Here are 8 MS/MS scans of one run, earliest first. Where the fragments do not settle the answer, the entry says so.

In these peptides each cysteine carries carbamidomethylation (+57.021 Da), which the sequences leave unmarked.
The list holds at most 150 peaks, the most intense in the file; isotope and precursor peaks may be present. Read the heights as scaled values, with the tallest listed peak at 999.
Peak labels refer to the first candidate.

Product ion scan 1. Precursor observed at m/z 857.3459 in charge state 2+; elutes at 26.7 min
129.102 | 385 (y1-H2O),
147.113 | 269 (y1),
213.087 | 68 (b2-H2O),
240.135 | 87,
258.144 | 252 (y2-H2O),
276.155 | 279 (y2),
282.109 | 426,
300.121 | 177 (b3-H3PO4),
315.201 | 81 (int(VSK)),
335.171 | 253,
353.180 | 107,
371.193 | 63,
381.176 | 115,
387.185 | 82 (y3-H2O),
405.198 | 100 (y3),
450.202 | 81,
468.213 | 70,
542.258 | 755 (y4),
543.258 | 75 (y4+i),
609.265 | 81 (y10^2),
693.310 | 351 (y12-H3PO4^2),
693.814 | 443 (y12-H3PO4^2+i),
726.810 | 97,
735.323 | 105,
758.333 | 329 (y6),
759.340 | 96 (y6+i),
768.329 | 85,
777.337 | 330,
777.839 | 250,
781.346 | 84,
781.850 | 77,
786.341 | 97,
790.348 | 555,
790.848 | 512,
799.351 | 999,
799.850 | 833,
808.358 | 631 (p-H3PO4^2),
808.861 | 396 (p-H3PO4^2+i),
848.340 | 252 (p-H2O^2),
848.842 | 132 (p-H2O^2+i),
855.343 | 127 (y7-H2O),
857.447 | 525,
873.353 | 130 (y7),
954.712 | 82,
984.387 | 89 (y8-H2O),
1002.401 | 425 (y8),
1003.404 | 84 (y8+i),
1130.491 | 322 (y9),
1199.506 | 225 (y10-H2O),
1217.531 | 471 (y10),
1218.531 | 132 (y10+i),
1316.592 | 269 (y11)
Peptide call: ETS(+79.97)VSKEDTDHEEK
Conf.: 95%
Could also be: ET(+79.97)SVSKEDTDHEEK - 5%
Positional isomers that this scan does not fully resolve.
Monoisotopic mass: 1712.6778 Da
Backbone bonds with an ion: 10 of 13
Protein match: PC4 and SFRS1-interacting protein (PSIP1, F6W6Z6)
Protein's organism: Macaca mulatta

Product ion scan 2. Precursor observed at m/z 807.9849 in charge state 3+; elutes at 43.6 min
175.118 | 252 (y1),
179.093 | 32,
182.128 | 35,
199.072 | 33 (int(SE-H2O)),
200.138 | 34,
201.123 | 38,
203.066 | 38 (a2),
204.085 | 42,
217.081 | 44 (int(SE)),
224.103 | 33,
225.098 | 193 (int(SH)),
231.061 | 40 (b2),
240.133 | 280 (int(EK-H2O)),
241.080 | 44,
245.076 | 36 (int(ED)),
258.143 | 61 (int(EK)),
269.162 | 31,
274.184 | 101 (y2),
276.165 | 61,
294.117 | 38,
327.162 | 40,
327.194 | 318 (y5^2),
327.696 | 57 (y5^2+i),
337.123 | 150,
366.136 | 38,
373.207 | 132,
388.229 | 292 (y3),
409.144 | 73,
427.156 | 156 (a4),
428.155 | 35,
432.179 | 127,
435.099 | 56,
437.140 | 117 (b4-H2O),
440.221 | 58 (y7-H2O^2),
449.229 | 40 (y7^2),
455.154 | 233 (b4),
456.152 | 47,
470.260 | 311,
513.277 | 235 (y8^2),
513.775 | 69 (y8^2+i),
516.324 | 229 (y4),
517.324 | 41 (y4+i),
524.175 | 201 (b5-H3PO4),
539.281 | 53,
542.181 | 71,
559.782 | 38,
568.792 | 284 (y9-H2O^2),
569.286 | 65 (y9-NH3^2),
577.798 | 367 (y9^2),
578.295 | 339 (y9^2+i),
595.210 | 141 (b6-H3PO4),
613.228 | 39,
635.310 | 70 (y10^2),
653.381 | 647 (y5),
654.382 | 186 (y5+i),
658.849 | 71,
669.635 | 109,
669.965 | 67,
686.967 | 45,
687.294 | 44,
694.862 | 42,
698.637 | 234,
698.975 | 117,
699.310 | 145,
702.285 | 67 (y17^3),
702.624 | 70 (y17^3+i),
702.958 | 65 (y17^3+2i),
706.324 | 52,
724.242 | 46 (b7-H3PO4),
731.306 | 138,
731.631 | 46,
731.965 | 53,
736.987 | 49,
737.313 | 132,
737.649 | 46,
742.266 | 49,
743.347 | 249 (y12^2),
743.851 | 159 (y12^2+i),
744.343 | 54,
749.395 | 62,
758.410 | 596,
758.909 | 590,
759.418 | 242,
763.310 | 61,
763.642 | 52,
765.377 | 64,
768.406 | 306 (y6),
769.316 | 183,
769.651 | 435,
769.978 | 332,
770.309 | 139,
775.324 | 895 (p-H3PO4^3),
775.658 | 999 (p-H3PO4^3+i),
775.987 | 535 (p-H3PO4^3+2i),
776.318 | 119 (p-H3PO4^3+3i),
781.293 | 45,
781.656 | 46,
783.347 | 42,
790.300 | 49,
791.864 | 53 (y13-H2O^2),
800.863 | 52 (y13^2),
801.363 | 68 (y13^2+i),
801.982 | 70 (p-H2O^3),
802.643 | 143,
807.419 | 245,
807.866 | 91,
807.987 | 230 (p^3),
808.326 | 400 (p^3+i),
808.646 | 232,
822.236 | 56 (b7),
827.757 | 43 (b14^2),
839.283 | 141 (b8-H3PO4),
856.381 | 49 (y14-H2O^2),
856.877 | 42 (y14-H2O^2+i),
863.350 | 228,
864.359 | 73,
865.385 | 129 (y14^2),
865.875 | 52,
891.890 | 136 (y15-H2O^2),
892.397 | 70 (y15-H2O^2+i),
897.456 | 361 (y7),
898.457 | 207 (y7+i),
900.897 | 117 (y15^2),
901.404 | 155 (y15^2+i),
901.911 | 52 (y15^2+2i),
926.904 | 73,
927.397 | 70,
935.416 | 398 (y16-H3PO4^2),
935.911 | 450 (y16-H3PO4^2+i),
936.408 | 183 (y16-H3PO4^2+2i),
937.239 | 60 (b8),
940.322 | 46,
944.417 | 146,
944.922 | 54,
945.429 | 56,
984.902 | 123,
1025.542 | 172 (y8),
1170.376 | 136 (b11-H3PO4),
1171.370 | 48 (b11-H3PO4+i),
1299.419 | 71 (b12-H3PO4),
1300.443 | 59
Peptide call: DDSHS(+79.97)AEDSEDEKEDHKNVR
Conf.: 65%
Could also be: DDS(+79.97)HSAEDSEDEKEDHKNVR - 35%
Positional isomers that this scan does not fully resolve.

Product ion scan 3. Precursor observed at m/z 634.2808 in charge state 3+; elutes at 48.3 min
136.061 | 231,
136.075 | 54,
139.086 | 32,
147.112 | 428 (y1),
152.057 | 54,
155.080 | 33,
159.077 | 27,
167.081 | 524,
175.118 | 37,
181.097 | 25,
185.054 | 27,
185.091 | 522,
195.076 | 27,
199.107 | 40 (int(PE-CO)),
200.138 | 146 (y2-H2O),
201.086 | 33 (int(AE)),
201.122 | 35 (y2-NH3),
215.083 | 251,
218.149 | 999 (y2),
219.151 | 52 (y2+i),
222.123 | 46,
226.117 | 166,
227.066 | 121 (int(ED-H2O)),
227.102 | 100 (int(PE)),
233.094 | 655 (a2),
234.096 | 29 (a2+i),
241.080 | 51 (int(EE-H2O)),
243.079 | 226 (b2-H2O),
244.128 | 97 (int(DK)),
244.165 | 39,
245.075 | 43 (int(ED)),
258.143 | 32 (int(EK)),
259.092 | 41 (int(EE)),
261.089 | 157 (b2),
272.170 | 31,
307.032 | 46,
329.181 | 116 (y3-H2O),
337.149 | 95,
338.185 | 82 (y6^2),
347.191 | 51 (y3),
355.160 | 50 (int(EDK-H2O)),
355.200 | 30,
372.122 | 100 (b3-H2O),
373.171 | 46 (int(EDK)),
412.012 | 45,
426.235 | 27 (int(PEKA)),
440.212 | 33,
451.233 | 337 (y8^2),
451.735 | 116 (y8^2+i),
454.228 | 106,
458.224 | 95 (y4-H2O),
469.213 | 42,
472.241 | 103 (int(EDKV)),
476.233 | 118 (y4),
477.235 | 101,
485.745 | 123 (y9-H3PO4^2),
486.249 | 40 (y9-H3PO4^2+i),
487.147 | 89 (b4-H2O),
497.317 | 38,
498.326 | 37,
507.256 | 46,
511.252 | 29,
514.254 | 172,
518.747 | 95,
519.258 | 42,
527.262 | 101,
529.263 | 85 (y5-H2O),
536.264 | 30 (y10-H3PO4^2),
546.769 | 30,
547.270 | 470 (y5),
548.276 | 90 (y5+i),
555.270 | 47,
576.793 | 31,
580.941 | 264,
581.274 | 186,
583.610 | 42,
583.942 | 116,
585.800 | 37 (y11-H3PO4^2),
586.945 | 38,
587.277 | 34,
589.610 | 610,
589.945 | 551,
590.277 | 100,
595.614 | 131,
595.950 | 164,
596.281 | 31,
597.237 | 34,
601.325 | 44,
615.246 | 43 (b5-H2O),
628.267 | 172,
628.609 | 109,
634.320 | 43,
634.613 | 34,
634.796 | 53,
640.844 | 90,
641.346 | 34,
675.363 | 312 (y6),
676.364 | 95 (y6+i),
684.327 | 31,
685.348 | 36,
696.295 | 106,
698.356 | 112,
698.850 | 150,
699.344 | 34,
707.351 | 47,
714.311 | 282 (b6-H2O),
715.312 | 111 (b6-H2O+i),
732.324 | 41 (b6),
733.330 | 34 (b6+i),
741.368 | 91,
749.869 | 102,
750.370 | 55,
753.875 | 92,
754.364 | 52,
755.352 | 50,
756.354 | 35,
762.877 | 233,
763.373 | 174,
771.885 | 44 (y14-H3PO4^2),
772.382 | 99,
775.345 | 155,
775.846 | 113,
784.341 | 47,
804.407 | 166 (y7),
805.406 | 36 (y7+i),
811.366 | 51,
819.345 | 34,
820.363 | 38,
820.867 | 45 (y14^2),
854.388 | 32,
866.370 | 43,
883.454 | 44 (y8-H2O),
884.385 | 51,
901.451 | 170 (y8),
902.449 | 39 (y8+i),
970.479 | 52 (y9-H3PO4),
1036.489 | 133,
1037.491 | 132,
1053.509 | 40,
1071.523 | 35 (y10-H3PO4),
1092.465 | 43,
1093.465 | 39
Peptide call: EMEDKVTS(+79.97)PEKAEEAK
Conf.: 99%
Could also be: none found
Monoisotopic mass: 1899.8173 Da
Backbone bonds with an ion: 10 of 15

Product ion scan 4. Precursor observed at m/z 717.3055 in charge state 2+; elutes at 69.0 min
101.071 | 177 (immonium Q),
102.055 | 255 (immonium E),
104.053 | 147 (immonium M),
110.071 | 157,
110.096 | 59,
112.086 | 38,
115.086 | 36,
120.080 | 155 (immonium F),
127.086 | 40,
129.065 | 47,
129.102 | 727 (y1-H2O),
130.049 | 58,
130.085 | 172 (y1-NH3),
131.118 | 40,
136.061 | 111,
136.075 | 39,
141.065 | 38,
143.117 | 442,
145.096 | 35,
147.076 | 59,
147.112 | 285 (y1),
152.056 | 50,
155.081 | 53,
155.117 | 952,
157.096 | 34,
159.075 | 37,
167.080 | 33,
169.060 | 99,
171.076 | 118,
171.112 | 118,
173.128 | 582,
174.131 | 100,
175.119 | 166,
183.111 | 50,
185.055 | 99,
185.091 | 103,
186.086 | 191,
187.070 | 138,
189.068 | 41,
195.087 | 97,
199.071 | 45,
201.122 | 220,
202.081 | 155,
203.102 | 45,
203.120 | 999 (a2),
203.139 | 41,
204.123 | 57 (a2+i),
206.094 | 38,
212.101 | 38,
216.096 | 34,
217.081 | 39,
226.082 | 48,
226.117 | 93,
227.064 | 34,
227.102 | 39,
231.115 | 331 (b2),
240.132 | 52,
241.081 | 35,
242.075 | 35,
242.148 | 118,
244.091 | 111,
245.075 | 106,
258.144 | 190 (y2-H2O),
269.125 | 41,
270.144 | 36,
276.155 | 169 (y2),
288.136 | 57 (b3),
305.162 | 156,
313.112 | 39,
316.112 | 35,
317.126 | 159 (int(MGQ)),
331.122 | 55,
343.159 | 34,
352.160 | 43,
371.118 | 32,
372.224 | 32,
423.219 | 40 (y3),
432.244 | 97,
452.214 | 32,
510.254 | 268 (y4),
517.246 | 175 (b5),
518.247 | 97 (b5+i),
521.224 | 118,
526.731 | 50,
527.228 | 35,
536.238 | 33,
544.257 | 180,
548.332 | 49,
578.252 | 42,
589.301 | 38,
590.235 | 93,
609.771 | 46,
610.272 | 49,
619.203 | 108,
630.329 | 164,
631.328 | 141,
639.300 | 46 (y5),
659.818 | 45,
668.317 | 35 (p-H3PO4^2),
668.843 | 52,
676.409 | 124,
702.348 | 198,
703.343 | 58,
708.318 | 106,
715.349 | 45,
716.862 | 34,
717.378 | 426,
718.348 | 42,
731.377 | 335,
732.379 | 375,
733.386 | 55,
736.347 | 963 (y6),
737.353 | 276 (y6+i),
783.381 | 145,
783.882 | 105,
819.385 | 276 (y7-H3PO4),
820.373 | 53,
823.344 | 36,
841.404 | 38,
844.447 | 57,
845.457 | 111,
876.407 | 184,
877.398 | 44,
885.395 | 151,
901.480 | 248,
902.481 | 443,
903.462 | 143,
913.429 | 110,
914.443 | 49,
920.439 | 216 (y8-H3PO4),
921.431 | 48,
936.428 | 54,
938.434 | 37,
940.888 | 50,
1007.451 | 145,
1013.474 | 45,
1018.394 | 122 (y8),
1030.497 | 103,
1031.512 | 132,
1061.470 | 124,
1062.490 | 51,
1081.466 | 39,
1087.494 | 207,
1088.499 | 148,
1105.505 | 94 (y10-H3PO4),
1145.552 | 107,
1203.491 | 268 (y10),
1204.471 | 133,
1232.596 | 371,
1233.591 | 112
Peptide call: VMGQTT(+79.97)PESFEK
Conf.: 95%
Could also be: none found
Monoisotopic mass: 1432.5945 Da
Backbone bonds with an ion: 10 of 11

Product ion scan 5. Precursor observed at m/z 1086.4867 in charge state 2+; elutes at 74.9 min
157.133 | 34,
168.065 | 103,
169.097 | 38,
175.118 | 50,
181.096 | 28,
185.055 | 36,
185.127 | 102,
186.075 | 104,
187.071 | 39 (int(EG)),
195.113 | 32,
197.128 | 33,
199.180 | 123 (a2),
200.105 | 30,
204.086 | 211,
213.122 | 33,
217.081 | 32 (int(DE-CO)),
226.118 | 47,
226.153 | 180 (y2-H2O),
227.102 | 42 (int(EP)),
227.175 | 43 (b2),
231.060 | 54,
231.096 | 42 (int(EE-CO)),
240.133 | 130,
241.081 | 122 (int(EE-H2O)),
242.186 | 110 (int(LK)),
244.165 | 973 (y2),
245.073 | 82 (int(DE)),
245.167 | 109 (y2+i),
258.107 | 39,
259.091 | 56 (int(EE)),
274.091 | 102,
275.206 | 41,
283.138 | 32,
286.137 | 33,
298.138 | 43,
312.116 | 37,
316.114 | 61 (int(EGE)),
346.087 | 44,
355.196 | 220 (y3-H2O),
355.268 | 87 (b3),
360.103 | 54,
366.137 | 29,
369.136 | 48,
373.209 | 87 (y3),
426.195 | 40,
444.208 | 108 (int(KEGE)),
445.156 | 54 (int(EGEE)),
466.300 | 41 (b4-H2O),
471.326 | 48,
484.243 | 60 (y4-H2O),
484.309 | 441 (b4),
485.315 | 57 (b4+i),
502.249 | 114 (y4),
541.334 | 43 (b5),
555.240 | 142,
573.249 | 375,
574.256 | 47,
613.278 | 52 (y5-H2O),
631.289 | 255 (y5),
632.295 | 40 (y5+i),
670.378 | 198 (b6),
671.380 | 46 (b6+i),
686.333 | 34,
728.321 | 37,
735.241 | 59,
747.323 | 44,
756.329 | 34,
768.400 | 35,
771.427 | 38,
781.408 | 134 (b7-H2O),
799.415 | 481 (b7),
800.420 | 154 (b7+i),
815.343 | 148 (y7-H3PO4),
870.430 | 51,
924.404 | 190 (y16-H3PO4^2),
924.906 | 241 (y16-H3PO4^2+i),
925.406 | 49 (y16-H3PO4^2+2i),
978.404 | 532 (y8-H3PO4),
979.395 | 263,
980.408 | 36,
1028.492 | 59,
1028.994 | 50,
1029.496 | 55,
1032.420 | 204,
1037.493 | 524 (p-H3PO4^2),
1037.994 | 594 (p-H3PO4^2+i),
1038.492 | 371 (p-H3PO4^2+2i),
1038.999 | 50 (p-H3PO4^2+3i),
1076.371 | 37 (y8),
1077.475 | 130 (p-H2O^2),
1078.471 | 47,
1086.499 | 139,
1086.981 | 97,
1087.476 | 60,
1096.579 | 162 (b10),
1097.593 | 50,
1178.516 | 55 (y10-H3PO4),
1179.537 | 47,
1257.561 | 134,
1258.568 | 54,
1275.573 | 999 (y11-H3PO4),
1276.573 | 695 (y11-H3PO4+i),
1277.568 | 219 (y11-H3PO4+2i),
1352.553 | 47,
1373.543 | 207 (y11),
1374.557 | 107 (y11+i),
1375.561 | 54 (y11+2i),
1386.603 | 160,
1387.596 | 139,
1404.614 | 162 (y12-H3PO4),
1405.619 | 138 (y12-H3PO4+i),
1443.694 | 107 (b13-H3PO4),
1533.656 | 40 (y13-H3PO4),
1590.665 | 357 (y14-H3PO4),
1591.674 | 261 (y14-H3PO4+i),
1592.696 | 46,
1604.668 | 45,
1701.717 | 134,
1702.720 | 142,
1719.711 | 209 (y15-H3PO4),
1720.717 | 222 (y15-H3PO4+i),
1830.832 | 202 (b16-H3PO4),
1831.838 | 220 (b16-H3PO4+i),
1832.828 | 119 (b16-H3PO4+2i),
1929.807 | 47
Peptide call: LLKEGEEPTVYS(+79.97)DEEEPK
Conf.: 99%
Could also be: none found
Monoisotopic mass: 2170.9559 Da
Backbone bonds with an ion: 11 of 17
Protein match: Membrane-associated progesterone receptor component 1 (PGRMC1, H9ESH1)
Protein's organism: Macaca mulatta

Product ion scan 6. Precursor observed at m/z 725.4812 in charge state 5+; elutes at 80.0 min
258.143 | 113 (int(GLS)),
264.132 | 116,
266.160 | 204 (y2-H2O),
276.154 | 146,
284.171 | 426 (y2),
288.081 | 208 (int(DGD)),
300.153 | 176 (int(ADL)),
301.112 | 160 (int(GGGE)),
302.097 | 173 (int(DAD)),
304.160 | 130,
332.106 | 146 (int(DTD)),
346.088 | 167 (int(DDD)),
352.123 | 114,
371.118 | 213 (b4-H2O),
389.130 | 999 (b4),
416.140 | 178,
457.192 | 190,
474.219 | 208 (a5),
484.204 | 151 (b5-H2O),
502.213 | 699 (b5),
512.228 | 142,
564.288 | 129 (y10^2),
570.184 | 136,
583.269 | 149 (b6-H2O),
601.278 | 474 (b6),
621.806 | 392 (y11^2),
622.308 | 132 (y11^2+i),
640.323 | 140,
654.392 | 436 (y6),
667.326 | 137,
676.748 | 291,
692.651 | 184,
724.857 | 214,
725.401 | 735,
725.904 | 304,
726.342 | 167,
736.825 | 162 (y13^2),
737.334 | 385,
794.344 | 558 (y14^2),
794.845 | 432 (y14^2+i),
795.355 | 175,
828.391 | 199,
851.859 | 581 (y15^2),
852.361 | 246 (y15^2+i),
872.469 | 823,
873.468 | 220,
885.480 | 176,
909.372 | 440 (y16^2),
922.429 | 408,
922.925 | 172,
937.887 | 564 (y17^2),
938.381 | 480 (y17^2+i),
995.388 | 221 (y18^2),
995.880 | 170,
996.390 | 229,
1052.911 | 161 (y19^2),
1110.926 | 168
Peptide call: SDADLVGGGEDGDTDDDDGDDDDDDRDSDGLSIHK
Conf.: 90%
Could also be: none found
Monoisotopic mass: 3622.3695 Da
Backbone bonds with an ion: 14 of 34

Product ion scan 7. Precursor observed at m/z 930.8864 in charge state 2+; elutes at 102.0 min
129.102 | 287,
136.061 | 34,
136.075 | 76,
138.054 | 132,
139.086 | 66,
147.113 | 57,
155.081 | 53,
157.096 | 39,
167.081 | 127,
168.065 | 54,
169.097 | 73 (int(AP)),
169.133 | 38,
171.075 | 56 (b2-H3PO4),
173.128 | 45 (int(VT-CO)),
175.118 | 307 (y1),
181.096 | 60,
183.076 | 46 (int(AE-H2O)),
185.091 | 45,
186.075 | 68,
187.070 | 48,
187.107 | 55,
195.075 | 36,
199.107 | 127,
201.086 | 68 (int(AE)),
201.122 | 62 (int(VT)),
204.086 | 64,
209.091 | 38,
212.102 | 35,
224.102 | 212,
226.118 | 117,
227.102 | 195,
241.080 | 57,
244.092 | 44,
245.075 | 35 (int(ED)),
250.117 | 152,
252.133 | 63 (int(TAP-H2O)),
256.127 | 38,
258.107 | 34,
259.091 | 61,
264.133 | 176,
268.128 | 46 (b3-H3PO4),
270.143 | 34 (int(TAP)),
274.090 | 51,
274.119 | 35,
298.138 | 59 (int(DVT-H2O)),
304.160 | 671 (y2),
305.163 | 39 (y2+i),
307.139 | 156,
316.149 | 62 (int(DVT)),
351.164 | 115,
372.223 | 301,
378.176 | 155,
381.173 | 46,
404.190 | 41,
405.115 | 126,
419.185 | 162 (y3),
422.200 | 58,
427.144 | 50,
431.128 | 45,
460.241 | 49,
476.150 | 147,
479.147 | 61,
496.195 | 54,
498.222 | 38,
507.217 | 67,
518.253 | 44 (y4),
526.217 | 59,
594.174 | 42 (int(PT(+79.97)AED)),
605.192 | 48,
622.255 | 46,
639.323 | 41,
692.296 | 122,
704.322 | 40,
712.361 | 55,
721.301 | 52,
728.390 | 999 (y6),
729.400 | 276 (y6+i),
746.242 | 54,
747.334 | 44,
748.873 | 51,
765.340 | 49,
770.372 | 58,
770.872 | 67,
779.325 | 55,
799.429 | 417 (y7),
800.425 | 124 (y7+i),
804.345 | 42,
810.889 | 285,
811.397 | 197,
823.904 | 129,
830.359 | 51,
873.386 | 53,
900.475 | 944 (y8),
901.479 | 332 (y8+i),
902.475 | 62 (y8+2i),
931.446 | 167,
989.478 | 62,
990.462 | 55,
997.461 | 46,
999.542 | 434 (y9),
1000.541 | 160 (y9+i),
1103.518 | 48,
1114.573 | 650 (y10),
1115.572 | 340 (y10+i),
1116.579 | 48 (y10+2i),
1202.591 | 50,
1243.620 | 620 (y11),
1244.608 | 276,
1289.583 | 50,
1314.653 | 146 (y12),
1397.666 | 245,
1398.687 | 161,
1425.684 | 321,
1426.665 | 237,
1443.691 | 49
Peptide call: ST(+79.97)PT(+79.97)AEDVTAPLVDER
Conf.: 55%
Could also be: S(+79.97)TPT(+79.97)AEDVTAPLVDER - 40%
Positional isomers that this scan does not fully resolve.

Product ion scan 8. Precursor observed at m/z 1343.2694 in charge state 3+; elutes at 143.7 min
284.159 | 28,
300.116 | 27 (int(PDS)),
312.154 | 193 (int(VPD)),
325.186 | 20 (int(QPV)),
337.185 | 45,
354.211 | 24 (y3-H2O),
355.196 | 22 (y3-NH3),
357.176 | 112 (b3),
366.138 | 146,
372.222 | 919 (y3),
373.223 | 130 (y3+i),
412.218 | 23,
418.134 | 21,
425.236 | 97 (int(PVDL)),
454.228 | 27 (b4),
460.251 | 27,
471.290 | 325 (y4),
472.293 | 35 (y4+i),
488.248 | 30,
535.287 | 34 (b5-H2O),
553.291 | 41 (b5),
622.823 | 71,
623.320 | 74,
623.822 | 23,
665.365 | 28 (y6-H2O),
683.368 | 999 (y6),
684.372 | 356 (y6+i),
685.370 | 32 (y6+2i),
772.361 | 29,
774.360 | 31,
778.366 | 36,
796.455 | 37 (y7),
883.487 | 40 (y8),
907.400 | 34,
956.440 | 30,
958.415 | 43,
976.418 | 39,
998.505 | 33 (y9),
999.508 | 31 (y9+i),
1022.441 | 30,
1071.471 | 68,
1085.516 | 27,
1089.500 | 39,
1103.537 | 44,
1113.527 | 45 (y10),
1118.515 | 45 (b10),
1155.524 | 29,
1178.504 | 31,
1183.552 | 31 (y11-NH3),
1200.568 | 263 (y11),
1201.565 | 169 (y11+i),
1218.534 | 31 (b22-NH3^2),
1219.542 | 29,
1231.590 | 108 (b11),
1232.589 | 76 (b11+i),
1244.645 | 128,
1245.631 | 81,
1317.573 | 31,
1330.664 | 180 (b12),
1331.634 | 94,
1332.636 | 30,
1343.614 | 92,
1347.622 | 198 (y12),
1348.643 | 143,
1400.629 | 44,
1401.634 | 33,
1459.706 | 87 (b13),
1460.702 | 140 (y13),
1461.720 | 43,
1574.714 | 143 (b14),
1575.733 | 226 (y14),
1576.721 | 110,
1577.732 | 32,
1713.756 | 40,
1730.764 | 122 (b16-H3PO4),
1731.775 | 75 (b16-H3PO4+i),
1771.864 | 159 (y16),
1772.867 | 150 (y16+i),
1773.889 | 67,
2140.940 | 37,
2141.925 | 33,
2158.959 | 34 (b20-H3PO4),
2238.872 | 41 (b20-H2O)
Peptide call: VEQPVPDHSELVEDSS(+79.97)PDSEPVDLFSDDSIPDVPQK
Conf.: 75%
Could also be: VEQPVPDHSELVEDS(+79.97)SPDSEPVDLFSDDSIPDVPQK - 10%; VEQPVPDHSELVEDSSPDS(+79.97)EPVDLFSDDSIPDVPQK - 10%
Positional isomers that this scan does not fully resolve.

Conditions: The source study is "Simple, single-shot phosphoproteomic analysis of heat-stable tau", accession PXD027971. Species in the dataset: Macaca mulatta and Rattus norvegicus. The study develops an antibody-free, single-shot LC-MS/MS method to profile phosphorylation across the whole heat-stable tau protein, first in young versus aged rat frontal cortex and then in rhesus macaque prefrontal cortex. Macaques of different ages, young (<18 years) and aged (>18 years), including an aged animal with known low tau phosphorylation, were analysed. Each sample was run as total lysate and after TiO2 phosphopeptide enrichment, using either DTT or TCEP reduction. Experimental condition: material: dorsolateral prefrontal cortex; time: 19.5 years of age; age group: aged, low tau phosphorylation; extract: heat-stable fraction, TiO2 phosphopeptide enrichment. The proteins were cleaved with trypsin. Source instrument: Q Exactive.